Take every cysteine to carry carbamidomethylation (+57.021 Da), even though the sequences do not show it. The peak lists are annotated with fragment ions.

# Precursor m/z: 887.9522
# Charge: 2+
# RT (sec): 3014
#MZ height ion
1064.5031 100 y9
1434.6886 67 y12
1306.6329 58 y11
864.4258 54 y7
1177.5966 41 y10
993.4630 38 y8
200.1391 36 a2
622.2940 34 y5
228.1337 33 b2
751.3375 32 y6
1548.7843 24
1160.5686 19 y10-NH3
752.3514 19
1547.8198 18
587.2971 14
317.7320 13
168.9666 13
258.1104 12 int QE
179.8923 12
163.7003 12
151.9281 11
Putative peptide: NLLQELAQ(+0.98)LEGEFNR
Confidence: 0.99
Modified residues: deamidation on Q8 | Molecular formula: C77H123N21O27 | Monoisotopic mass: 1773.8897 Da | Mass error: +0.1 ppm | Backbone bonds with an ion: 9 of 14 | From protein: Cell wall synthesis protein Wag31 (divIVA, A0A0D8FTM7) | Protein positions: 130-144 | Order taken from the database: N1-L2, G11-R15

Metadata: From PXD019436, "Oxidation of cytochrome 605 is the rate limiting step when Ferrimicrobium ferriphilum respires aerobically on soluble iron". Sample source (organism): Ferrimicrobium acidiphilum DSM 19497. The study asks which respiratory proteins let the acidophilic actinobacterium Ferrimicrobium acidiphilum oxidise extracellular ferrous iron, combining in situ absorbance kinetics on intact cells with genomic and proteomic analysis. For the proteome, a single cell pellet was digested and fractionated offline into 12 fractions, each analysed by LC-MS/MS. Sample conditions: strain: DSM 19497; material: cells. enzyme=trypsin. Recorded with HCD fragmentation (instrument: Orbitrap Fusion).